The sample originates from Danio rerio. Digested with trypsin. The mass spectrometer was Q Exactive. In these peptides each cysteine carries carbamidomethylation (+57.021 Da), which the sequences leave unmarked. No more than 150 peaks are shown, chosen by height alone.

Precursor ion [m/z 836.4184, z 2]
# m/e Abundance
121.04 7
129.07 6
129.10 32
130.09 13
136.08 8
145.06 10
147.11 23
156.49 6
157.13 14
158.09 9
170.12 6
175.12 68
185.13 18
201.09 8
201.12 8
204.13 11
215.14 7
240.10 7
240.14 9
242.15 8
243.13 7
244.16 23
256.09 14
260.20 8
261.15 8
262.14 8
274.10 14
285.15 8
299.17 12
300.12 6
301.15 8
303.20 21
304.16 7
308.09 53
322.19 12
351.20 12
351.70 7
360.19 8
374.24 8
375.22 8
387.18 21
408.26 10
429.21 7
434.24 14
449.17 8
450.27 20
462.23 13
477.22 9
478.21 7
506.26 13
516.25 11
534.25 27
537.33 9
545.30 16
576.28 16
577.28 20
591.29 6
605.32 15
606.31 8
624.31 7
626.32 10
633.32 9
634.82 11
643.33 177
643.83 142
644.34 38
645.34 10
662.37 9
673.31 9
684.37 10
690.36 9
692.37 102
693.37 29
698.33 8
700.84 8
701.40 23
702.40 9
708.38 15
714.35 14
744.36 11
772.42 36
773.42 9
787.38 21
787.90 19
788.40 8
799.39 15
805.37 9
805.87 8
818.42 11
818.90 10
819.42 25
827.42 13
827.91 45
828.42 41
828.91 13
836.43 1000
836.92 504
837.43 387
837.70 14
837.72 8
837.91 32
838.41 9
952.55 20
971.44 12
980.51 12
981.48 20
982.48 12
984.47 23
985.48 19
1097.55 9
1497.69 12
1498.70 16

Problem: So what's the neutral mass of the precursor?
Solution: From (m/z − 1.00728) × 2 we get 1670.822 Da.

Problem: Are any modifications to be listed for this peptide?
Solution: Negative.

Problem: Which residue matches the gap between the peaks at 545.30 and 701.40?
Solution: The peaks are 156.10 apart, matching arginine (R) with residue mass 156.10.

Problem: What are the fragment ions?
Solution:
* 157.13 = a2+
* 158.09 = y1-NH3+
* 175.12 = y1+
* 185.13 = b2+
* 244.16 = a3+
* 256.09 = int ASD-H2O
* 274.10 = int ASD
* 299.17 = int INA
* 304.16 = y2+
* 387.18 = b4+
* 545.30 = y4+
* 606.31 = y10-NH3++
* 634.82 = y11-NH3++
* 643.33 = y11++
* 643.83 = y11++ isotope
* 644.34 = y11++ 2nd isotope
* 684.37 = y5-NH3+
* 700.84 = y12++
* 701.40 = y5+
* 702.40 = y5+ isotope
* 744.36 = y13++
* 799.39 = y6-NH3+
* 827.42 = parent-H2O++
* 827.91 = parent-NH3++
* 828.42 = parent-NH3++ isotope
* 971.44 = b10+
* 984.47 = y8-NH3+
* 985.48 = y8-NH3+ isotope
* 1097.55 = y9-NH3+

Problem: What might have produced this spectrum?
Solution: {"LASDGNINADRIQER": "90%"}

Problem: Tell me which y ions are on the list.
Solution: y1, y2, y4, y5, y11, y12 and y13.

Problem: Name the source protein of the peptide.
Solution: Spectrin beta chain (sptbn1, A0AB13A3L2), residues 1156 to 1170.